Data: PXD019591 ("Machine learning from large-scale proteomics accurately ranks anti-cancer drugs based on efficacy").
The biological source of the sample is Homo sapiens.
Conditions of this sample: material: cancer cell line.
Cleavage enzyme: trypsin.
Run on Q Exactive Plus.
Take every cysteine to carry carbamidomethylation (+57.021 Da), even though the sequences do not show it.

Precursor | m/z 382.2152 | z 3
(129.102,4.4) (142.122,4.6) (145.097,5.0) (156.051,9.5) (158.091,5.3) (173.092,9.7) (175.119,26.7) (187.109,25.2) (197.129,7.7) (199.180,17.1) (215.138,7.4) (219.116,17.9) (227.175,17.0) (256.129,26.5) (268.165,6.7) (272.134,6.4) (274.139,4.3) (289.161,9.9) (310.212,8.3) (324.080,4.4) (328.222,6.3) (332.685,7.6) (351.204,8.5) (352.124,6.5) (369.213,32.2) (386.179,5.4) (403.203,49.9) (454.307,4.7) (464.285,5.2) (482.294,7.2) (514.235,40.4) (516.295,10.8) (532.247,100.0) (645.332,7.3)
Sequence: ILTATIENNR, confident
Mods: none
Precursor error: -0.9 ppm
Bond coverage: 7 of 9
Protein: Keratin, type I cytoskeletal 13 (KRT13, P13646)
Location: 166-175
Precursor neutral mass: 1143.624 Da
Labelled peaks: y1 +R at 175.119 | y2 +N at 289.161 | y3 +N at 403.203 | y4 +E at 532.247 | y5 +I at 645.332 | b2 +IL at 227.175 | b3 +T at 328.222 | y1-NH3 at 158.091 | y2-NH3 at 272.134 | y3-NH3 at 386.179 | y4-H2O at 514.235 | b3-H2O at 310.212 | b5-H2O at 482.294 | a2 at 199.180 | int(TA-CO) at 145.097 | int(TA) at 173.092 | int(LT-H2O) at 197.129 | int(LT) at 215.138 | int(TAT-H2O) at 256.129 | int(TAT) at 274.139